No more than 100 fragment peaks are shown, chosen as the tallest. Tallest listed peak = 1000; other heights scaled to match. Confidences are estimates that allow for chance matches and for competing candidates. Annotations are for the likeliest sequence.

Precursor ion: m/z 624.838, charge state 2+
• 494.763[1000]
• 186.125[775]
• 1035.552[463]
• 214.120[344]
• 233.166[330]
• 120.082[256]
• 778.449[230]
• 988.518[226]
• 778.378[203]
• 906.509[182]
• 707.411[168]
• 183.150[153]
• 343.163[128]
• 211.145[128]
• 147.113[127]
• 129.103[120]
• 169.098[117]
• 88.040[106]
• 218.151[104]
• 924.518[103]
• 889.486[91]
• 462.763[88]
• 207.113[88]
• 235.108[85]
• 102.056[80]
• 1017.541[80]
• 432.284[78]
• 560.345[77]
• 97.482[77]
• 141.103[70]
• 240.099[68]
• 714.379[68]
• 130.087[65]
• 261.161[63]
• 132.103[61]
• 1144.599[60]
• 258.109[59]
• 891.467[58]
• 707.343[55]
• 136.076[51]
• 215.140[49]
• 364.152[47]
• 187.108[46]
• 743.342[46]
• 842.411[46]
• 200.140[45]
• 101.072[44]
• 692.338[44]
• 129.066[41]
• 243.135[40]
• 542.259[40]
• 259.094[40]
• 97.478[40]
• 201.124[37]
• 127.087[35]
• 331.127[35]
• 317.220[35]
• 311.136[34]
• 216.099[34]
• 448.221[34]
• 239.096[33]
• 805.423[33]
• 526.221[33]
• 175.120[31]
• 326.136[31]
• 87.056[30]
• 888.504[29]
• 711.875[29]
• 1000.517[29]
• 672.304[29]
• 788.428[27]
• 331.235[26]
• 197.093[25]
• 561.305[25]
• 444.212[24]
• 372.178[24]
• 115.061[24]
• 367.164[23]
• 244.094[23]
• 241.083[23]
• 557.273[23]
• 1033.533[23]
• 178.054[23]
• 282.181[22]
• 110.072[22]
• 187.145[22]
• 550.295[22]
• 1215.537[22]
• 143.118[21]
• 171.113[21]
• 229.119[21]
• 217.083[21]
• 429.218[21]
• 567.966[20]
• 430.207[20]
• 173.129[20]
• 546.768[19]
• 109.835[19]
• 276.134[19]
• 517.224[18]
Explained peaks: 87.056 (a1) | 101.072 (imm. Q) | 102.056 (imm. E) | 120.082 (imm. F) | 129.103 (y1-H2O) | 130.087 (y1-NH3) | 147.113 (y1) | 186.125 (a2) | 187.145 (internal TI-CO) | 197.093 (b2-NH3) | 200.140 (y2-H2O) | 201.124 (y2-NH3) | 214.120 (b2) | 215.140 (internal TI) | 218.151 (y2) | 229.119 (internal VE) | 240.099 (internal EQ-H2O) | 258.109 (internal EQ) | 276.134 (internal FQ) | 326.136 (b3-NH3) | 331.235 (y3) | 343.163 (b3) | 432.284 (y4) | 448.221 (internal AFQT) | 542.259 (b5) | 560.345 (y5) | 672.304 (b6-NH3) | 707.411 (y6) | 778.449 (y7) | 888.504 (y8-H2O) | 889.486 (y8-NH3) | 906.509 (y8) | 1017.541 (y9-H2O) | 1035.552 (y9)
Top hit: NVEQAFQTIAK
Match confidence: 99%
Modifications: none; Formula: C55H89N15O18; Intensity explained: 47%; Precursor neutral mass: 1247.661 Da; Order taken from the database: N1-V2

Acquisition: Sample conditions: organism: Montipora capitata; material: skeletal matrix; treatment: non-bleached. The proteins were cleaved with trypsin. The measurements used Q Exactive as the mass spectrometer and HCD for fragmentation.